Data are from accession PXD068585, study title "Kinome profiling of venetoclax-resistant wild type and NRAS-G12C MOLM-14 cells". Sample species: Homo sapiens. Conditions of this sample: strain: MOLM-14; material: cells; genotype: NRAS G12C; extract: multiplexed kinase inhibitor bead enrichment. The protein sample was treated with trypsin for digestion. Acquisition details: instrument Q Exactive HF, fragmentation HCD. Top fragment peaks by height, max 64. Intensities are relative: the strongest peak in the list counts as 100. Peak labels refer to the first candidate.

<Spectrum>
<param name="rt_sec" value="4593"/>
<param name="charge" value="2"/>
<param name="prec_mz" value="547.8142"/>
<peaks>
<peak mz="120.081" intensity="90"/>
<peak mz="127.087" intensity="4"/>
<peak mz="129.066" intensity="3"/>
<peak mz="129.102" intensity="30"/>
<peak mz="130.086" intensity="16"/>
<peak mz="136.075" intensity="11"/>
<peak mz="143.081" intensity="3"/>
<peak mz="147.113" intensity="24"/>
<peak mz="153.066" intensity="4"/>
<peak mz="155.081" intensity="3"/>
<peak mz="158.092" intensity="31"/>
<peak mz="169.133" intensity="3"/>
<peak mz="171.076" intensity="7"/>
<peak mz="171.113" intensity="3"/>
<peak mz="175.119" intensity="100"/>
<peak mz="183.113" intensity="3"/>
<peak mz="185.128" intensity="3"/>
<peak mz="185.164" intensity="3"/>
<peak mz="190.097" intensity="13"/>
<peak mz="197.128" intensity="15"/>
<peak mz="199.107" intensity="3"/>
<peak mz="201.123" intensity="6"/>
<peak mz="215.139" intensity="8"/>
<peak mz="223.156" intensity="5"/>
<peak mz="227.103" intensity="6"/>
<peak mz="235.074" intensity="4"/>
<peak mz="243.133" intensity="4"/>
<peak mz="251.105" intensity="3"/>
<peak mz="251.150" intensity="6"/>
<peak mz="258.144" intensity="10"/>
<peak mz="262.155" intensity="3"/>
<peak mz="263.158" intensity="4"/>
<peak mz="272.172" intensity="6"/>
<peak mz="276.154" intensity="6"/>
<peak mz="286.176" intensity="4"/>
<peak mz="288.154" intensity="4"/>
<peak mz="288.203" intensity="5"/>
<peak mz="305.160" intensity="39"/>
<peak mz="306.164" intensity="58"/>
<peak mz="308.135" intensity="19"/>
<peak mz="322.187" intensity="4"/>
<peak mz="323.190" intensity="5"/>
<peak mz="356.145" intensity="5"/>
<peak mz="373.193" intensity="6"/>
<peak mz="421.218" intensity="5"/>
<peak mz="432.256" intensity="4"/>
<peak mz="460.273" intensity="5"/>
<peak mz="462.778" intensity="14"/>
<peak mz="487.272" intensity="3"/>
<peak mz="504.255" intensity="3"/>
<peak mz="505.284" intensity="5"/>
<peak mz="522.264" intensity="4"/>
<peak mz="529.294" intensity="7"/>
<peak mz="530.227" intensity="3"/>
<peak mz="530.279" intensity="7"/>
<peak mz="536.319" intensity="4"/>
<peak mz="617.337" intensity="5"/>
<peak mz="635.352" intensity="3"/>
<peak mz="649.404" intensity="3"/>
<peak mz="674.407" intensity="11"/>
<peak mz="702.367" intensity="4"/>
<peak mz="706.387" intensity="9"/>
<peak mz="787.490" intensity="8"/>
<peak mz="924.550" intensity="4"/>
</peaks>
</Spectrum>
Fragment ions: 147.113: y_1+, 276.154: y_2+, 460.273: y_4+, 674.407: y_6+, 787.490: y_7+, 924.550: y_8+, 462.778: y_8++, 171.076: b_1+, 308.135: b_2+, 421.218: b_3+, 522.264: b_4+, 635.352: b_5+, 706.387: b_6+, 129.102: y_1-H2O+, 130.086: y_1-NH3+, 258.144: y_2-H2O+, 504.255: b_4-H2O+, 617.337: b_5-H2O+, 143.081: a_1+, 286.176: internal-TLA
Putative IDs:
1. [+42.0106]-QHITLALEK (prob. 90%)
Formula: C49H83N13O15
Monoisotopic mass: 1093.6132 Da
Precursor error: +0.6 ppm
Bond coverage: 8 of 8
Neutral mass: 1093.614 Da
Stretches of unproven order: none